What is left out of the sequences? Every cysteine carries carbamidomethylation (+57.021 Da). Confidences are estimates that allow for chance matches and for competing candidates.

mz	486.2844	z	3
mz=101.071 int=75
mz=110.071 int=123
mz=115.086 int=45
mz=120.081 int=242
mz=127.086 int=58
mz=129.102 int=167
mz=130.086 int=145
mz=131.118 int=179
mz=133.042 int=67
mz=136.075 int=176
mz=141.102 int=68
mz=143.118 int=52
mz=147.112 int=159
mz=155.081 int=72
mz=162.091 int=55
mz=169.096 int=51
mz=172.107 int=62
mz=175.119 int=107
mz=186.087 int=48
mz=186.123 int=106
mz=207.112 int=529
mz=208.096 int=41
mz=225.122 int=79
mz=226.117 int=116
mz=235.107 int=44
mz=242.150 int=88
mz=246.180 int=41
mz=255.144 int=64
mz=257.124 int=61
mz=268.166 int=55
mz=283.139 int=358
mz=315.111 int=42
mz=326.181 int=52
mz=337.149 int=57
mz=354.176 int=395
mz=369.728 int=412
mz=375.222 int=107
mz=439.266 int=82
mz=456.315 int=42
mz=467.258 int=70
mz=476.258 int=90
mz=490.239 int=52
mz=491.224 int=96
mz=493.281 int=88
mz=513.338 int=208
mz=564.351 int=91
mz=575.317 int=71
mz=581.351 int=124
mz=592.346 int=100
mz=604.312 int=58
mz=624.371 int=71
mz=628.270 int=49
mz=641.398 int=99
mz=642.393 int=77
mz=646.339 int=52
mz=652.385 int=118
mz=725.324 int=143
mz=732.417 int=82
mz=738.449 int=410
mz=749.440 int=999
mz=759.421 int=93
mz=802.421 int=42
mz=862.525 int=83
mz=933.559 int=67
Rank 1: IQPGQAIPAGLHVR
Probability: 0.99
Runners-up: none found
Mods: none | Formula: C65H109N21O17 | Intensity explained: 39% | From protein: Nucleotide exchange factor SIL1 (MEDL_2372, A0A8S3PYT8) | Location: 53-66 | Taxon: Mytilus edulis | Observed mass: 1455.831 Da | Order taken from the database: I1-Q2, P3-Q5, G10-V13
Assigned peaks: 749.440 = y7, 354.176 = int. PGQA, 283.139 = int. QPG, 581.351 = y5, 110.071 = immonium H, 652.385 = y6, 226.117 = int. PAG, 175.119 = y1, 375.222 = y7 2+, 476.258 = int. PAGLH, 242.150 = b2, 862.525 = y8, 732.417 = y7-NH3, 225.122 = b2-NH3, 101.071 = immonium Q, 467.258 = int. PGQAI, 933.559 = y9, 257.124 = int. GQA

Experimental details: Organism of origin: Mytilus edulis. Recorded for this sample: material: digestive gland mitochondria; extract: phosphoprotein enrichment; treatment: hypoxia-reoxygenation (10 min anoxia, 15 min reoxygenation). The peptides come from proteins digested with trypsin. The mass spectrometer was Q Exactive.